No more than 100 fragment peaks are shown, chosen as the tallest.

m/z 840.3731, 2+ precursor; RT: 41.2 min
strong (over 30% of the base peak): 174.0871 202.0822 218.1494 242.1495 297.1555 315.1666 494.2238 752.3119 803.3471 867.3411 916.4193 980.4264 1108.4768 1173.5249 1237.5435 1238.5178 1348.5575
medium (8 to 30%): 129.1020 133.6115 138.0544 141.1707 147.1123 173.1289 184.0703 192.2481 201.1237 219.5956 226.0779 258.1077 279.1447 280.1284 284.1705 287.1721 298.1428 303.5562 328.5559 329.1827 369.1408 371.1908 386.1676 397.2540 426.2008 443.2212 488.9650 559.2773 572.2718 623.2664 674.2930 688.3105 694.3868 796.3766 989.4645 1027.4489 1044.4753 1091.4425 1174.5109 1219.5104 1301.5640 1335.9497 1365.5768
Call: NSLQEQLDEEM[Oxidation]EAK
Probability correct: 99%
Elemental formula: C67H110N18O30S
Calculated monoisotopic mass: 1678.7356 Da
Precursor error: -2.3 ppm
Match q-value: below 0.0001
Protein: Myosin-11 (MYH11, A0A3Q1LWN6)
Position in protein: 1353-1366
Ions assigned: 129.1020 = y_1-18, 147.1123 = y_1, 174.0871 = a_2, 184.0703 = b_2-18, 201.1237 = y_2-17, 202.0822 = b_2, 218.1494 = y_2, 242.1495 = int. LQ, 258.1077 = int. QE, 287.1721 = a_3, 297.1555 = b_3-18, 298.1428 = b_3-17, 315.1666 = b_3, 329.1827 = y_3-18, 371.1908 = int. LQE, 386.1676 = int. QEQ, 426.2008 = b_4-17, 443.2212 = b_4, 494.2238 = y_4, 572.2718 = b_5, 623.2664 = y_5, 674.2930 = y_11-18^2, 688.3105 = y_6-64, 752.3119 = y_6, 796.3766 = b_7-17, 867.3411 = y_7, 916.4193 = y_8-64, 980.4264 = y_8, 1044.4753 = y_9-64, 1091.4425 = y_9-17, 1108.4768 = y_9, 1173.5249 = y_10-64, 1219.5104 = y_10-18, 1237.5435 = y_10, 1348.5575 = y_11-17, 1365.5768 = y_11

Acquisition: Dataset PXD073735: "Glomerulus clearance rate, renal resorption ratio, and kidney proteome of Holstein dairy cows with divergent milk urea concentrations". The sample was prepared from Bos taurus. Conditions of this sample: strain: German Holstein; material: kidney cortex and medulla; medium: total mixed ration, 15% crude protein. The proteins were cleaved with trypsin. Spectra from Q Exactive HF.